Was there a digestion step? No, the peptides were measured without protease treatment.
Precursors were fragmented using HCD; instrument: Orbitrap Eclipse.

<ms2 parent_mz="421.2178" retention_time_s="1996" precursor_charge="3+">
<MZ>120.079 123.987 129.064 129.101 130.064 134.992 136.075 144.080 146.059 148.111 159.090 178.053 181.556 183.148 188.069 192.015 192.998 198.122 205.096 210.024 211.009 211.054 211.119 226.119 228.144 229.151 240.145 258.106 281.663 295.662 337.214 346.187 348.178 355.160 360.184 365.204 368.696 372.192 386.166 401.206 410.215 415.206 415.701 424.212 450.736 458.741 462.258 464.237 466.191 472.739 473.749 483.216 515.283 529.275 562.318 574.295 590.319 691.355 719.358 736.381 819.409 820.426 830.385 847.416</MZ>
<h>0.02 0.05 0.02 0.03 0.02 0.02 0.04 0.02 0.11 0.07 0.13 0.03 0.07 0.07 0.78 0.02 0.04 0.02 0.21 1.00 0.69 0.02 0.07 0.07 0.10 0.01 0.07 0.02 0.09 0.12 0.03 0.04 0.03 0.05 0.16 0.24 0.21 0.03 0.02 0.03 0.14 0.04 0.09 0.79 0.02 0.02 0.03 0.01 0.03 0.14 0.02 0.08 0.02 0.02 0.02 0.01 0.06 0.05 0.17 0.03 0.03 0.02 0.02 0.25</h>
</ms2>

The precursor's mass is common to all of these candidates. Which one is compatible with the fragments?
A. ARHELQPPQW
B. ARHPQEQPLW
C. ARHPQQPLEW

The answer is B. Matched b and y ions per candidate: 4 for A, 12 for B and 7 for C.

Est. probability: 99%
Peak annotations: y1 (205.096), b2 (228.144), b3 (365.204), b4 (462.258), b5 (590.319), b5^2+ (295.662), b6 (719.358), b6^2+ (360.184), b7 (847.416), b7^2+ (424.212), b8^2+ (472.739), b9^2+ (529.275), b2-NH3 (211.119), b3-NH3 (348.178), b7-NH3 (830.385), b7-H2O^2+ (415.206), b7-NH3^2+ (415.701), a3 (337.214), a5 (562.318), internal PQE (355.160), internal QEQ (386.166), imm W (159.090)